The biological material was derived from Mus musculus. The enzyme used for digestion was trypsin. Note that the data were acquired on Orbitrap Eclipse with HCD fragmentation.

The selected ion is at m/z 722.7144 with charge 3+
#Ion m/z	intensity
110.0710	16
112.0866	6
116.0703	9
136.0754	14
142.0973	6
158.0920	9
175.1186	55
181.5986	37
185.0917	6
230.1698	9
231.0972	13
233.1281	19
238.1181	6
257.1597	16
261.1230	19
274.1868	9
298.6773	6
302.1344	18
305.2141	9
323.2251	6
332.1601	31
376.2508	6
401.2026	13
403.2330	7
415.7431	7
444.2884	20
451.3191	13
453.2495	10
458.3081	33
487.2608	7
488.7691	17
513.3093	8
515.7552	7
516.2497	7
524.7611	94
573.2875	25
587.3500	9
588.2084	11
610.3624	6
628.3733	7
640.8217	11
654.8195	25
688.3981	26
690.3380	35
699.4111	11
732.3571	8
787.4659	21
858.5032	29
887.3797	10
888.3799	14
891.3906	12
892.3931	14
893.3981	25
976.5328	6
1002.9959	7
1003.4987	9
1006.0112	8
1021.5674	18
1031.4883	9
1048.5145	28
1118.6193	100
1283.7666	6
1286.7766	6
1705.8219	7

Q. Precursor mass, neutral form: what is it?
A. Result 2165.121 Da; calc: (m/z − 1.00728) × 3.

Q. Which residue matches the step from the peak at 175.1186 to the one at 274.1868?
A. The interval measures 99.0682 and matches valine (V), residue mass 99.0684.

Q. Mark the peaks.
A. y1+ +R (175.1186); y2+ +V (274.1868); y4+ +AI (458.3081); y5+ +E (587.3500); y6+ +T (688.3981); y7+ +V (787.4659); y8+ +A (858.5032); y9+ +Y (1021.5674); y10+ +P (1118.6193); y16+ (1705.8219); b5++ (415.7431); b7+ +CD (1048.5145); b7++ (524.7611); b8++ +P (573.2875); b9++ +Y (654.8195); b10++ +A (690.3380); y1-NH3+ (158.0920); y2-NH3+ (257.1597); b3-NH3+ (628.3733); b4-NH3+ (699.4111); b7-NH3+ (1031.4883); b7-H2O++ (515.7552); b7-NH3++ (516.2497); internal PS (185.0917); internal TE (231.0972); internal PY-CO (233.1281); internal PY (261.1230); internal TEA (302.1344); internal PYA (332.1601); internal AVTE (401.2026); internal PSANCD (588.2084); R-NH3 immonium (112.0866); Y immonium (136.0754); tag ion (305.2141)

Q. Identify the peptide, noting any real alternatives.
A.
1. (tmtpro)-RPSANCDPYAVTEAIVR	firm